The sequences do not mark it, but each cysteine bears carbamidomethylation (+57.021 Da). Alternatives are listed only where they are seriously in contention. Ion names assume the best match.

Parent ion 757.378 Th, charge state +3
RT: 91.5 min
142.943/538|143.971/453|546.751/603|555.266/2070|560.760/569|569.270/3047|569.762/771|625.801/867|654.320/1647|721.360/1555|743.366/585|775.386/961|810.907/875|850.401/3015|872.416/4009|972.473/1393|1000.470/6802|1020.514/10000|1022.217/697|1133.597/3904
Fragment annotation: 560.760 is b(10)-NH3++, 569.270 is b(10)++, 625.801 is b(11)++, 654.320 is b(12)++, 721.360 is y(7), 743.366 is b(7), 775.386 is b(14)++, 810.907 is b(15)++, 850.401 is y(8), 872.416 is b(8), 972.473 is a(9), 1000.470 is b(9), 1020.514 is y(10), 1133.597 is y(11)
Rank 1: REGAESLEQHLGLEALMSSGR (confidence 0.90)
PTMs: none; Elemental formula: C93H156N30O34S; Theoretical neutral mass: 2269.1121 Da; Matched intensity: 88%; Bond coverage: 9 of 20; Neutral mass: 2269.112 Da; Peptide ends: one end was not made by the enzyme; Order not fixed by the main ion series: R1-L7, L16-R21

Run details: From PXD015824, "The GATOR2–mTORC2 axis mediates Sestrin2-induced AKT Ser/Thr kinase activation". Sample source (organism): Homo sapiens. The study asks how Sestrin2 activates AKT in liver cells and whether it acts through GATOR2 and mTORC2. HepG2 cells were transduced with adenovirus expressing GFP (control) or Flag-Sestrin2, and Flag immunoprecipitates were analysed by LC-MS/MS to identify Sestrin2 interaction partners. Conditions of this sample: strain: HepG2; material: cell lysate; extract: anti-Flag pull-down; time: 24 h after adenovirus. Digestion protease: trypsin. Measured on Orbitrap Fusion (HCD).